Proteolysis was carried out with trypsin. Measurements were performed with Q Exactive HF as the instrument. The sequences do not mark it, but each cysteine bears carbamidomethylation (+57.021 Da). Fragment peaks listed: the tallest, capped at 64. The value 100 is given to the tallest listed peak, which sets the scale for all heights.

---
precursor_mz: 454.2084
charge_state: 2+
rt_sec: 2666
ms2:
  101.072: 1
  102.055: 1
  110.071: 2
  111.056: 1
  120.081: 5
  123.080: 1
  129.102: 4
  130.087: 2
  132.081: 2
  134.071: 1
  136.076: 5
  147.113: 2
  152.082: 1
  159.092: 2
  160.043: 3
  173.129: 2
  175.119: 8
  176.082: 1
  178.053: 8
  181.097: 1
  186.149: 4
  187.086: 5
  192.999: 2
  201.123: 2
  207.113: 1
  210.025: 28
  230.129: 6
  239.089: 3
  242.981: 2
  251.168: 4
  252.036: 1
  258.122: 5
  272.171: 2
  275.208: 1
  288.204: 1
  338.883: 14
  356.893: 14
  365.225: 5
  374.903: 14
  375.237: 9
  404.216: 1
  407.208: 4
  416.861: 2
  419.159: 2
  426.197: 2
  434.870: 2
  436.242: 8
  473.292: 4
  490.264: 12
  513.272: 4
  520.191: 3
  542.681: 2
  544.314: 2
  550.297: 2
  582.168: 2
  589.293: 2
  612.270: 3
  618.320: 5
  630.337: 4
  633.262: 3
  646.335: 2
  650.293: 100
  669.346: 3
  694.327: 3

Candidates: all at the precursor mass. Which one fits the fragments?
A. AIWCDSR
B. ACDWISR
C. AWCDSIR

The answer is C. b and y ions matched: 1 for A, 2 for B and 6 for C.

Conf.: 99%
Fragment assignments:
159.09,immonium W
173.13,int. SI-CO
175.12,y1
201.12,int. SI
230.13,a2
258.12,b2
288.20,y2
375.24,y3
490.26,y4
633.26,y5-NH3
650.29,y5